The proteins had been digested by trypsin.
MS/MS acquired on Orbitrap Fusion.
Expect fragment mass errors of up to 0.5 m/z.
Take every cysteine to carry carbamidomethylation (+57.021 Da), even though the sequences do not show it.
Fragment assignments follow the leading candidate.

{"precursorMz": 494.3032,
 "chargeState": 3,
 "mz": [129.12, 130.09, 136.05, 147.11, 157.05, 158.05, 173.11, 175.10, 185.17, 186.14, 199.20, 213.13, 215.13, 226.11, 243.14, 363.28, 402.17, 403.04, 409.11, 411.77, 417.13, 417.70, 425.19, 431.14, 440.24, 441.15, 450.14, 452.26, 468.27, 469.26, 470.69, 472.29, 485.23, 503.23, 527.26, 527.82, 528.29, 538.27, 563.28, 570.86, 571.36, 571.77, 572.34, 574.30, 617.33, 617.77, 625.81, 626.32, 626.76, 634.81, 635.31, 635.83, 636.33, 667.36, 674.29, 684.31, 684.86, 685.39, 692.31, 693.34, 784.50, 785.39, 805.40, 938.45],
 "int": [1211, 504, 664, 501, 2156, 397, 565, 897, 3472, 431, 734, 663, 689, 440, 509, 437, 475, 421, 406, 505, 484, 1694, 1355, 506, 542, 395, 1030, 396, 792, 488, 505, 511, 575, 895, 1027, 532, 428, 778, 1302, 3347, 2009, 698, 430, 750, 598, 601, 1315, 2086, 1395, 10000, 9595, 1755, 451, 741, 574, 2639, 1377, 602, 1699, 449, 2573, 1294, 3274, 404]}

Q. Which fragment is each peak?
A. 157.05 [y1-H2O]; 175.10 [y1]; 185.17 [a2]; 213.13 [b2]; 402.17 [y4]; 485.23 [y5-H2O]; 503.23 [y5]; 527.26 [y10²⁺]; 570.86 [y11²⁺]; 574.30 [y6]; 625.81 [b12²⁺ or y12-H2O²⁺]; 634.81 [y12²⁺]; 684.31 [y13²⁺]; 784.50 [y8]; 785.39 [y8 iso1]

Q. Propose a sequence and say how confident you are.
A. LVQSLRPIATAVGR - 99%

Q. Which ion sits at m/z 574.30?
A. m/z 574.30 = y6; the last 6 residues (ATAVGR), charge 1+.

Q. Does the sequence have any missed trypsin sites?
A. Missed cleavages: none.

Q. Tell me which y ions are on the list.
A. y1, y4, y5, y6, y8, y10, y11, y12 and y13.